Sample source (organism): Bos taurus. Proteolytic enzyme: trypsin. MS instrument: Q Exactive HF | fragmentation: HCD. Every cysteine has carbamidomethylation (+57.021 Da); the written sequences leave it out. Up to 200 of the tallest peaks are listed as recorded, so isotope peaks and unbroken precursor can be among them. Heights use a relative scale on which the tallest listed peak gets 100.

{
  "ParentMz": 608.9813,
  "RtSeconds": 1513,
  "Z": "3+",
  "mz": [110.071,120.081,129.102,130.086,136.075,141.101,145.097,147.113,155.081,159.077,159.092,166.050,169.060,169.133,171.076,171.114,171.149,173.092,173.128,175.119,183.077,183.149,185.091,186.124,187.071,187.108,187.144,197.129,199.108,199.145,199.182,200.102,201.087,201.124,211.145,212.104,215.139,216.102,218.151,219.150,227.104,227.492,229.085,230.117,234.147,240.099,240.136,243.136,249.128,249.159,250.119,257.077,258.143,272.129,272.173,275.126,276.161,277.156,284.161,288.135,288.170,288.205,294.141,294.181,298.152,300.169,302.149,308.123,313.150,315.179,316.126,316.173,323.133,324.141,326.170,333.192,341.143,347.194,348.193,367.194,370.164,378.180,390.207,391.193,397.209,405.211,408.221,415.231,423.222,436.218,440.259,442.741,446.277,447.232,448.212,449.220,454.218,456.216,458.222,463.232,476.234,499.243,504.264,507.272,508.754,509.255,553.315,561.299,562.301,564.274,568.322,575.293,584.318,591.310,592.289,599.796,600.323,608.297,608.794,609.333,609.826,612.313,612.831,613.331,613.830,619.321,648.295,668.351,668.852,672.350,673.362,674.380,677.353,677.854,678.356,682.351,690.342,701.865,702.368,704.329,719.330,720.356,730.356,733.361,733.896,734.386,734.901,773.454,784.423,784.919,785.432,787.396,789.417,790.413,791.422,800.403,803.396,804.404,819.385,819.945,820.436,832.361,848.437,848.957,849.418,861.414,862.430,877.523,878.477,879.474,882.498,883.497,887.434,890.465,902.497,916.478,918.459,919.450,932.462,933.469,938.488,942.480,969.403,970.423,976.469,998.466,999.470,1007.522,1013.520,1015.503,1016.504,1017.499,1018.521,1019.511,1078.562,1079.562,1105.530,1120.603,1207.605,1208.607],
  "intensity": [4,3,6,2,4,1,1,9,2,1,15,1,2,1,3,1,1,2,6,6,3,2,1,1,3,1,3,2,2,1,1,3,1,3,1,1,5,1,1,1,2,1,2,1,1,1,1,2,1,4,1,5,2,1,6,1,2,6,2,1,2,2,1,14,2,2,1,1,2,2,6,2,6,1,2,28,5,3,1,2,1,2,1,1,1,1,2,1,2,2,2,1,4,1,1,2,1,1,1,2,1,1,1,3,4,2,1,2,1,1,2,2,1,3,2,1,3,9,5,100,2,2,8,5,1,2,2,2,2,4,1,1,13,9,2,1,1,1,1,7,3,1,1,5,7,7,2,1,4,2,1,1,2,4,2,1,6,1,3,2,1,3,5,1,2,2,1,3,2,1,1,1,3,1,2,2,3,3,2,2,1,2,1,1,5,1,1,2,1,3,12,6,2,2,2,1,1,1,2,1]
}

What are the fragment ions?
y_1 147.113; y_2 276.161; y_3 347.194; y_4 476.234; y_5 575.293; y_6 672.350; y_8 882.498; y_10²⁺ 584.318; y_11²⁺ 612.831; y_12²⁺ 677.353; y_13²⁺ 733.896; y_14²⁺ 784.423; y_15²⁺ 819.945; y_16²⁺ 848.437; b_2 187.071; y_1-H2O 129.102; y_1-NH3 130.086; y_2-H2O 258.143; y_4-H2O 458.222; y_12-H2O²⁺ 668.351; b_2-H2O 169.060; b_3-H2O 240.099; b_4-H2O 341.143; a_2 159.077; a_3 230.117; y_11²⁺ iso1 613.331; y_11²⁺ iso2 613.830; y_12-H2O²⁺ iso1 668.852; y_12²⁺ iso1 677.854; y_12²⁺ iso2 678.356; y_14²⁺ iso1 784.919; y_8 iso1 883.497

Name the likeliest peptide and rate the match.
EGATLEGERPLPVEAEK (very high)